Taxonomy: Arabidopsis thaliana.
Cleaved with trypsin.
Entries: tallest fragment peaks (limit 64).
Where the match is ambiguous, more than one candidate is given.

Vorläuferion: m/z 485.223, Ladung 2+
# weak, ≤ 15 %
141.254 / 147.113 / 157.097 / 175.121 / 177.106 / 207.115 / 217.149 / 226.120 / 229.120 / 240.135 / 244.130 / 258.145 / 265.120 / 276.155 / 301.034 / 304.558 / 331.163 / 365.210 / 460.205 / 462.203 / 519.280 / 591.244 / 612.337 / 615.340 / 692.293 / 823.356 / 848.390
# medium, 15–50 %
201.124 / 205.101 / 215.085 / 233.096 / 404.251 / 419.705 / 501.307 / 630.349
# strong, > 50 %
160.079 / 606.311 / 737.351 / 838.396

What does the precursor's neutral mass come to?
That works out to 968.431 Da: (m/z − 1.00728) × 2.

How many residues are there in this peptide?
Length: 8 residues.

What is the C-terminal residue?
K, lysine.

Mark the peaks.
147.11 = y1 +K; 276.16 = y2 +E; 404.25 = y3 +K; 519.28 = y4 +D; 606.31 = y5 +S; 737.35 = y6 +M; 838.40 = y7 +T; 419.71 = y7^2+; 233.10 = b2 +MT; 258.15 = y2-H2O; 215.09 = b2-H2O; 205.10 = a2; 244.13 = DK internal; 331.16 = SDK internal; 460.21 = SDKE internal; 462.20 = MSDK internal

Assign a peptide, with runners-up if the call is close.
MTMSDKEK
Confidence in the match: 0.99